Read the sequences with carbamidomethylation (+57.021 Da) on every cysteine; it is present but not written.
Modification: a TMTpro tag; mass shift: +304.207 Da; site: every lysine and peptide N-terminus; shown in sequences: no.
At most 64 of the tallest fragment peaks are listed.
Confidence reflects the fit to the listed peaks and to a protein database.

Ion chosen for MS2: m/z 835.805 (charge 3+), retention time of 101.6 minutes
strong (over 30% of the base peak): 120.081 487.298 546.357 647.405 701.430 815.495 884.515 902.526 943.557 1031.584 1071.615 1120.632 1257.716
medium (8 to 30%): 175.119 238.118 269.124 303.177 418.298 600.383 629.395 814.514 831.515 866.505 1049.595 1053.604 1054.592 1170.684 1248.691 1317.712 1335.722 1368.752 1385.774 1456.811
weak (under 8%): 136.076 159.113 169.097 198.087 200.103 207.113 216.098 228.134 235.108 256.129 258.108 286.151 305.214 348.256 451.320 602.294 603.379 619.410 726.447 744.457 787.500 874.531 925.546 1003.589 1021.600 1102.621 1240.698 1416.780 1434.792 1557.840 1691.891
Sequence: LQTPASFAQSVQELTIALQR 99%
PTMs: only the fixed ones
Formula: C105[13C]7H186N28[15N]2O34
Calculated monoisotopic mass: 2504.3923 Da
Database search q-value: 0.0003
Protein's organism: Rattus norvegicus
Annotation: {"175.119": "y1", "303.177": "y2", "487.298": "y4", "600.383": "y5", "701.430": "y6", "814.514": "y7", "943.557": "y8", "1071.615": "y9", "1170.684": "y10", "1257.716": "y11", "1385.774": "y12", "1456.811": "y13", "418.298": "b1", "546.357": "b2", "647.405": "b3", "744.457": "b4", "815.495": "b5", "902.526": "b6", "1049.595": "b7", "1120.632": "b8", "1248.691": "b9", "1335.722": "b10", "1434.792": "b11", "1691.891": "b13", "286.151": "y2-NH3", "925.546": "y8-H2O", "1053.604": "y9-H2O", "1054.592": "y9-NH3", "1240.698": "y11-NH3", "1368.752": "y12-NH3", "629.395": "b3-H2O", "726.447": "b4-H2O", "884.515": "b6-H2O", "1031.584": "b7-H2O", "1102.621": "b8-H2O", "1317.712": "b10-H2O", "1416.780": "b11-H2O", "619.410": "a3", "787.500": "a5", "874.531": "a6", "1021.600": "a7", "169.097": "internal PA", "198.087": "internal QS-H2O", "200.103": "internal AQ", "207.113": "internal SF-CO", "216.098": "internal QS", "228.134": "internal VQ", "235.108": "internal SF", "238.118": "internal PAS-H2O", "256.129": "internal PAS", "258.108": "internal QE", "602.294": "internal PASFAQ", "120.081": "immonium F", "305.214": "tag ion"}

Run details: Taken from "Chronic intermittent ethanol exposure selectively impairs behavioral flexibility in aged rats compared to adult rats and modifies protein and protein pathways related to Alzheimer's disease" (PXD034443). The sample under study is from Rattus norvegicus. Sample details: material: hippocampus; time: aged (70 weeks old at start); tmt mix: ethanol gavage and water gavage rats; fraction: 18. Proteins were proteolysed with trypsin. MS instrument: Q Exactive HF.